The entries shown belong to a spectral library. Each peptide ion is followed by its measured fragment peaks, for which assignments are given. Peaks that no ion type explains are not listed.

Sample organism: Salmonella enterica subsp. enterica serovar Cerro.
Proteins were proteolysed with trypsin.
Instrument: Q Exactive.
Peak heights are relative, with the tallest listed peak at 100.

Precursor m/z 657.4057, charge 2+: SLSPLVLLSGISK
129.102  25 y1-H2O
130.087  11 y1-NH3
147.112  16 y1
173.128  100 a2
201.123  66 b2
234.145  24 y2
280.165  14 internal LSP-H2O
288.155  19 b3
298.175  19 internal LSP
310.213  21 internal PLV
397.245  12 internal SPLV
404.249  14 y4
491.282  28 y5
513.831  19 y10²⁺
604.367  29 y6
717.450  52 y7
816.516  55 y8
1026.660  23 y10
1113.677  11 y11
How sure: high

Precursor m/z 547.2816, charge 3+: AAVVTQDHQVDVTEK
115.087  85 a2
129.102  81 y1-H2O
130.087  48 y1-NH3
143.082  67 b2
147.113  88 y1
171.149  73 internal VV-CO
199.144  16 internal VV
225.098  14 internal DH-CO
230.114  12 internal TQ
242.150  48 b3
253.093  12 internal DH
258.145  54 y2-H2O
276.155  39 y2
345.139  13 internal TQD
377.203  43 y3
381.151  14 internal QDH
476.270  43 y4
641.310  12 y11-H2O²⁺
641.798  12 y11-NH3²⁺
650.315  100 y11²⁺
690.368  18 y6
699.848  42 y12²⁺
700.345  52 y12²⁺ M+1
749.389  19 y13²⁺
818.427  13 y7
955.484  15 y8
How sure: high

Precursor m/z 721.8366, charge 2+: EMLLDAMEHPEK
102.055  13 a1
104.053  8 immonium M
110.072  47 immonium H
129.102  43 y1-H2O
130.086  12 y1-NH3
147.113  23 y1
199.180  22 internal LL-CO
201.123  9 internal LD-CO
227.175  7 internal LL
229.118  12 internal LD
233.095  63 a2
235.118  7 internal HP
243.079  16 b2-H2O
261.090  100 b2
267.109  7 internal EH
342.201  9 internal LLD
356.163  20 b3-H2O
373.208  41 y3
374.173  18 b3
469.186  9 internal AMEH
492.256  17 y4-H2O
510.266  22 y4
770.350  11 y6
841.387  22 y7
956.410  46 y8
1069.494  31 y9
1182.581  15 y10
How sure: high

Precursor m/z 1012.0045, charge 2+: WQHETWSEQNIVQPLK
147.113  27 y1
159.091  22 immonium W
183.149  13 internal PL-CO
211.144  12 internal PL
228.135  4 internal NI
239.114  8 internal HE-CO
242.186  4 y2-H2O
249.098  11 internal HE-H2O
260.197  12 y2
267.108  37 internal HE
298.117  14 b2-NH3
315.144  8 b2
339.202  4 internal QPL
357.249  100 y3
368.156  8 internal HET
434.195  10 b3-H2O
452.204  32 b3
467.297  20 y4-H2O
468.282  34 y4-NH3
485.308  13 y4
581.244  18 b4
584.375  14 y5
663.777  9 b10²⁺
664.282  15 b5-H2O
682.296  12 b5
811.505  4 y7
845.936  4 y14-H2O²⁺
846.431  8 y14-NH3²⁺
854.936  21 y14²⁺
855.436  28 y14²⁺ M+1
868.381  12 b6
1003.498  9 parent-NH3²⁺
1068.613  4 y9
1155.642  23 y10
1326.551  8 b10
1341.719  20 y11
1439.620  4 b11
1442.762  25 y12
1571.804  17 y13
1666.759  10 b13
1708.846  9 y14
How sure: high